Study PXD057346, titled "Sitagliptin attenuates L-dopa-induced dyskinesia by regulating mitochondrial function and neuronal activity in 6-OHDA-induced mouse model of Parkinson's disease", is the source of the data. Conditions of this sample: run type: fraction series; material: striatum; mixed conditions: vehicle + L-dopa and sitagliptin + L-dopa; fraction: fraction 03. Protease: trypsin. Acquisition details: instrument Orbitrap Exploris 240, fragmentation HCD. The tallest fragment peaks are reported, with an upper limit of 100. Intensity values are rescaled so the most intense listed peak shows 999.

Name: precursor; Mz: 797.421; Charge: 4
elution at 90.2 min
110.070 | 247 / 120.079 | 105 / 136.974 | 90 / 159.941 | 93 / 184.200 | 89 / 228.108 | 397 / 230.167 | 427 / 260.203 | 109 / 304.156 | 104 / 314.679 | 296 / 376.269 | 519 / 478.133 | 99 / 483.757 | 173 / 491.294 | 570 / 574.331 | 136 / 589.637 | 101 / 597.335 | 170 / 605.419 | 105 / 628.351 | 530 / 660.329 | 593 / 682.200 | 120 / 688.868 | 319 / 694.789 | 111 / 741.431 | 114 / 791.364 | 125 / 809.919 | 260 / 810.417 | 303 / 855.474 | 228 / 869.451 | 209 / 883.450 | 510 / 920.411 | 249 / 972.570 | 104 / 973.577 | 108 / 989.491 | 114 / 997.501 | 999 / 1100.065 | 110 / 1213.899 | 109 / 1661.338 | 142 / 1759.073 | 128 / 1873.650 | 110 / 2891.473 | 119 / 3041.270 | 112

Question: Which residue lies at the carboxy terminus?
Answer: Lysine [K].

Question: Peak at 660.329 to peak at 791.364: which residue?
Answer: The observed gap, 131.035, agrees with the residue mass of methionine (M), 131.040.

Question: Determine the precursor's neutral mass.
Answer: First m/z − 1.00728, then × 4: 3185.655 Da.

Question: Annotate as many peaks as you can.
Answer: 376.27 y1 +K(tmt), 491.29 y2 +D, 628.35 y3 +H, 314.68 y3^2, 741.43 y4 +L, 855.47 y5 +N, 597.34 y8^2 +PLQ, 660.33 b4, 791.36 b5 +M, 920.41 b6 +E, 688.87 b8^2 +VK(tmt), 809.92 b10^2 +QN, 883.45 b11^2 +F, 997.50 b13^2 +ID, 483.76 y6-NH3^2, 110.07 Imm-H, 120.08 Imm-F, 230.17 tag ion, 810.42 b10^2 M+1

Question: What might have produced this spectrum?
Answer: (tmt)-DSLDMEVK(tmt)QNFIDPLQNLHDK(tmt) (prob. 99%)

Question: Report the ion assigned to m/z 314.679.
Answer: m/z 314.679 is y3^2: the last 3 residues (HDK), charge 2+.

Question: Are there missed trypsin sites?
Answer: The number of missed sites is 1: after K8.

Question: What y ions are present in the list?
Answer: y1, y2, y3, y4, y5 and y8.